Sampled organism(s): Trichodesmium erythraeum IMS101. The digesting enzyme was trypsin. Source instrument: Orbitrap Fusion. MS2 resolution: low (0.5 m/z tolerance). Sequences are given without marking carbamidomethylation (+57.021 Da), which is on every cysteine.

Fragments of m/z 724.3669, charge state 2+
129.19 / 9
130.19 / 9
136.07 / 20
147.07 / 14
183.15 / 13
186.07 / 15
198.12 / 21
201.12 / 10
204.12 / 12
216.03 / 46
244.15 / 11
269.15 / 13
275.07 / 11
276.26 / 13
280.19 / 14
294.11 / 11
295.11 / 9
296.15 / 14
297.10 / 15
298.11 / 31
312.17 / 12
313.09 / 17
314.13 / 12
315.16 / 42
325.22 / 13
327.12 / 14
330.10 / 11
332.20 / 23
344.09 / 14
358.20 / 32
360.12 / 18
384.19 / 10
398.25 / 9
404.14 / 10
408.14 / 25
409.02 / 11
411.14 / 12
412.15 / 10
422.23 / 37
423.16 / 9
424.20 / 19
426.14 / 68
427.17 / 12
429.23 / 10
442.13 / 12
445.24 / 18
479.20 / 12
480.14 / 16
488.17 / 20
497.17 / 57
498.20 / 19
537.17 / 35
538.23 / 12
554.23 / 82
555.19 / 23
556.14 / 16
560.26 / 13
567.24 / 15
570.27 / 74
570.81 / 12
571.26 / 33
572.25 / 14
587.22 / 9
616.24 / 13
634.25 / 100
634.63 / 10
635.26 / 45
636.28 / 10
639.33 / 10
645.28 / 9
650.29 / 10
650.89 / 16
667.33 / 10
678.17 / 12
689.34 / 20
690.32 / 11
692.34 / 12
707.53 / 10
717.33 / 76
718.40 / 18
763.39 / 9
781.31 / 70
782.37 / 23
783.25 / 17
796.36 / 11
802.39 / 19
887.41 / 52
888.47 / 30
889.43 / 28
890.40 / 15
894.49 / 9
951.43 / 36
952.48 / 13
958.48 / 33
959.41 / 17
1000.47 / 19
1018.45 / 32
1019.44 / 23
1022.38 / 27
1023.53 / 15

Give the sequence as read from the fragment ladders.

Converting the precursor at m/z 724.3669 (2+) to neutral mass gives 1446.719 Da.

The y series is read from the C-terminus and starts from water plus a proton (19.018):
y1 147.07: +128.05 = K/Q
y2 275.07: +128.00 = K/Q
y3 422.23: +147.16 = a gap consistent with F, or M(+15.99)
y4 537.17: +114.94 = D
y5 634.25: +97.08 = P
y6 781.31: +147.06 = F
y7 894.49: +113.18 = L/I
y8 951.43: +56.94 = G
y9 1022.38: +70.95 = A
From the end of the y ladder to the whole peptide (MH+): 425.35 = a stretch of undetermined residues

From the N-terminus, the b series, with one proton (1.007) as its origin:
b ion 298.11: +297.10 = a gap consistent with C(+57.02) + H
b ion 426.14: +128.03 = K/Q
b ion 497.17: +71.03 = A
b ion 554.23: +57.06 = G
b ion 667.33: +113.10 = L/I

These singly charged ions give only part of the sequence: {297.10}(K/Q)AGLFPD{147.16}(K/Q)(K/Q). Mass does not tell L from I, so L stands for either.

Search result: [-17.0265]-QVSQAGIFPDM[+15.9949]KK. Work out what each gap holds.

297.10 Da is [-17.0265]-QVS, whose residues add up to 297.132.
147.16 Da is M[+15.9949], whose residues add up to 147.035.
Peptide mass: 1446.718 Da (calculated).

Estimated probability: 99%
Peak assignments: 147.07 [y1], 275.07 [y2], 422.23 [y3], 537.17 [y4], 634.25 [y5], 781.31 [y6], 894.49 [y7], 951.43 [y8], 1022.38 [y9], 298.11 [b3], 426.14 [b4], 497.17 [b5], 554.23 [b6], 667.33 [b7], 404.14 [y3-H2O], 616.24 [y5-H2O], 408.14 [b4-H2O], 479.20 [b5-H2O], 480.14 [b5-NH3], 650.29 [b7-NH3], 796.36 [b8-H2O], 183.15 [a2], 423.16 [y3+i], 427.17 [b4+i], 498.20 [b5+i], 538.23 [y4+i], 555.19 [b6+i], 782.37 [y6+i], 952.48 [y8+i], 1023.53 [y9+i]